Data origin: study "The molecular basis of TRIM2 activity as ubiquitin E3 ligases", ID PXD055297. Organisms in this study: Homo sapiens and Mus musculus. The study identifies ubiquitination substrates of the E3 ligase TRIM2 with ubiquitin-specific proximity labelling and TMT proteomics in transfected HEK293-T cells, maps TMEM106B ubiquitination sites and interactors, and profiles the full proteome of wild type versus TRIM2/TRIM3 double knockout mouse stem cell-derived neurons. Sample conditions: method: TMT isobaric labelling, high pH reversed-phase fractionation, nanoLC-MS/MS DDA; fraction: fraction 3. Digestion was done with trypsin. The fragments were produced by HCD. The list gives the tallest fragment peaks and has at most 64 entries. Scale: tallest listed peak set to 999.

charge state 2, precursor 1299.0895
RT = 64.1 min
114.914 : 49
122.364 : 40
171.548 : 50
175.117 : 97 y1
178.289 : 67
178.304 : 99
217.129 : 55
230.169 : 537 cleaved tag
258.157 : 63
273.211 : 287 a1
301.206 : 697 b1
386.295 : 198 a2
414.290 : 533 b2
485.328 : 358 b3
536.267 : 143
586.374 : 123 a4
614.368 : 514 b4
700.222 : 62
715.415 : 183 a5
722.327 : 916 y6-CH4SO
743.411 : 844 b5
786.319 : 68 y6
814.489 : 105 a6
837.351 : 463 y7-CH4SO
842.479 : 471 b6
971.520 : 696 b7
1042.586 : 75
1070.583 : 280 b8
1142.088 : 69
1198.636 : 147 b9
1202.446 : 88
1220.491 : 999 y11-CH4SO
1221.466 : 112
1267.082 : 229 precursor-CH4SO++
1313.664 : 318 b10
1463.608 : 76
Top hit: [+229.1629]-ALAEEVEVQDGPNDDGEM[+15.9949]FMR
ID confidence: 50%
Lower-ranked matches: [+229.1629]-ALAEEVEVQDGPNDDGEMFM[+15.9949]R - 50%
The site of the modification is ambiguous.
Protein match: Cytochrome c1, heme protein, mitochondrial (Cyc1, Q9D0M3)
Position in protein: 147-167
Organism: Mus musculus